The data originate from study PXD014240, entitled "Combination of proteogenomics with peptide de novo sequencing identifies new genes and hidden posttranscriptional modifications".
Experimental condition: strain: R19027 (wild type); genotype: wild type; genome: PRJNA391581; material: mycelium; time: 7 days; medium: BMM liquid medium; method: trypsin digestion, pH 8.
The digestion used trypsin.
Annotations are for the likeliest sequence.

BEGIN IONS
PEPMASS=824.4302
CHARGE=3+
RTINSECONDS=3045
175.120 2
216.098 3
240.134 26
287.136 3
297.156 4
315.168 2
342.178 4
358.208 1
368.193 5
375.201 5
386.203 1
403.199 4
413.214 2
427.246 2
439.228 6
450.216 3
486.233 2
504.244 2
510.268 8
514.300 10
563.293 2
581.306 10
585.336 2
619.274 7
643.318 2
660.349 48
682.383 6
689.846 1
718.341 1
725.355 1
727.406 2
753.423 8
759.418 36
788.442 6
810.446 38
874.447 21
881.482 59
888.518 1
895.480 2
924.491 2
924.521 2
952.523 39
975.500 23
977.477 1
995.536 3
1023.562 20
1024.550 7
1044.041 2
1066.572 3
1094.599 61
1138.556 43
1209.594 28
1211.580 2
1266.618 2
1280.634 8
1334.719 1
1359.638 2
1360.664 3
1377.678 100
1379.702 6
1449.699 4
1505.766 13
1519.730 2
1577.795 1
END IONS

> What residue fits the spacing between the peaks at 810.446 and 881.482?
The difference is 71.036, which corresponds to alanine (A), residue mass 71.037.

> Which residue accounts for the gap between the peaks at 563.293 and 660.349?
The two peaks differ by 97.056; this matches proline (P), residue mass 97.053.

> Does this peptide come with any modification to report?
No, none.

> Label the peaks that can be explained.
175.120	y1
450.216	y4
563.293	y5
660.349	y6
759.418	y7
874.447	y8
975.500	y9
1138.556	y10
1209.594	y11
1280.634	y12
1377.678	y13
514.300	b6
682.383	b8
753.423	b9
810.446	b10
881.482	b11
952.523	b12
1023.562	b13
1094.599	b14
643.318	y6-NH3
1360.664	y13-NH3
924.521	a12
216.098	int SGA
240.134	int APA
297.156	int GAPA
315.168	int AVSG
368.193	int PAAGA
403.199	int PAAY
439.228	int PAAGAA
504.244	int PAAYT
619.274	int PAAYTD

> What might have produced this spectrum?
KAVSGAPAAGAAAAPAAYTDVPISGMR
Estimated confidence: 99%

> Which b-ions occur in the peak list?
b6, b8, b9, b10, b11, b12, b13 and b14.